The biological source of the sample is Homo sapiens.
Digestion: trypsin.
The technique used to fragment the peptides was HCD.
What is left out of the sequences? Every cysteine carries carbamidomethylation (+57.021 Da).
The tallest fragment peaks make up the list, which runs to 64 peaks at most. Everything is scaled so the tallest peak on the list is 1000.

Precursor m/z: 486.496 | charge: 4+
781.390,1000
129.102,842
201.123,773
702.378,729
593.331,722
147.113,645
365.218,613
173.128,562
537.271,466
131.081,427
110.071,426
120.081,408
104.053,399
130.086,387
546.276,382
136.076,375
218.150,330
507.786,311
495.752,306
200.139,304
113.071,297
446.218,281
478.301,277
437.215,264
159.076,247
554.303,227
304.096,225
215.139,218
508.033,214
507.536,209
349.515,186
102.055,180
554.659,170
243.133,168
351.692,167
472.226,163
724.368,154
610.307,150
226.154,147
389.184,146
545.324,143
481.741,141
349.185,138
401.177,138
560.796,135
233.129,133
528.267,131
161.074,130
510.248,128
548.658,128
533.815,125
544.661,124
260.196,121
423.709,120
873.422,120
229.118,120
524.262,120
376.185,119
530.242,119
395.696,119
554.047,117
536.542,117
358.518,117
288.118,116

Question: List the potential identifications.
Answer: LSPKHPESNTAGMDIFAK - firm

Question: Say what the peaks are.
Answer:
y_1	147.11
y_2	218.15
y_3	365.22
y_4	478.30
y_5	593.33
y_6	724.37
y_7	781.39
b_2	201.12
b_9++	495.75
b_10++	546.28
b_12++	610.31
y_1-H2O	129.10
y_1-NH3	130.09
y_2-H2O	200.14
b_5-H2O	545.32
b_10-H2O++	537.27
a_2	173.13
internal-PK	226.15
internal-DI	229.12
internal-GMD	304.10
internal-DIF	376.19
Imm-E	102.06
Imm-M	104.05
Imm-H	110.07
Imm-F	120.08

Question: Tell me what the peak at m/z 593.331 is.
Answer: m/z 593.331 is labelled y_5, which refers to the last 5 residues (DIFAK), charge 1+.

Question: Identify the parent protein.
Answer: Chloride intracellular channel protein 4 (CLIC4, Q9Y696), residues 107 to 124.

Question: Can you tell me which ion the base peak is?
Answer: m/z 781.390 is y_7: the last 7 residues (GMDIFAK), charge 1+.

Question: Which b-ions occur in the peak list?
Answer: b2, b9, b10 and b12.